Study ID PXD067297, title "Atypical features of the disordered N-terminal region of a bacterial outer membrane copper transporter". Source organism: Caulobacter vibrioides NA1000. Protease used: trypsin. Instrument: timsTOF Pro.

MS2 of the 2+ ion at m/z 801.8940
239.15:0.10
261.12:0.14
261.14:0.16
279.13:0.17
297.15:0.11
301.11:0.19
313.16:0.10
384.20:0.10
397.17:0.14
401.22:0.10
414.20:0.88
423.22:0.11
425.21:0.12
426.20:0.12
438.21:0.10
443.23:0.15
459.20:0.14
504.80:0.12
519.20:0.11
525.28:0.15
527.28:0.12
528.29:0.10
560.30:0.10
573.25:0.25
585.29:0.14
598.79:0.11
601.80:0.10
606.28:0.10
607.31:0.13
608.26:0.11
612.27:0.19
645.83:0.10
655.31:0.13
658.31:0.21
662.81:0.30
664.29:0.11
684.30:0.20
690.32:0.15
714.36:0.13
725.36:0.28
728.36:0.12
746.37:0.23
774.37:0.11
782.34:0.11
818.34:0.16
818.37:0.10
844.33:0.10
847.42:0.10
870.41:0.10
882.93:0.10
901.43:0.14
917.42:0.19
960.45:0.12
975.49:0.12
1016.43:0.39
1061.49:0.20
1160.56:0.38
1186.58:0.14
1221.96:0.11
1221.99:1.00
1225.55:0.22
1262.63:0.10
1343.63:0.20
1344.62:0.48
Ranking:
- GGQVTVTAHGYDGVLE - medium, 75%
- something else - very low, 25%
Measured neutral mass: 1601.773 Da
Fragment assignments: y2 at 261.14, b5-H2O at 425.21, b5-NH3 at 426.20, b5 at 443.23, b6-NH3 at 525.28, b14-H2O^2 at 662.81, b15^2 at 728.36, y9 at 960.45, y10 at 1061.49, y11 at 1160.56, b13-H2O at 1225.55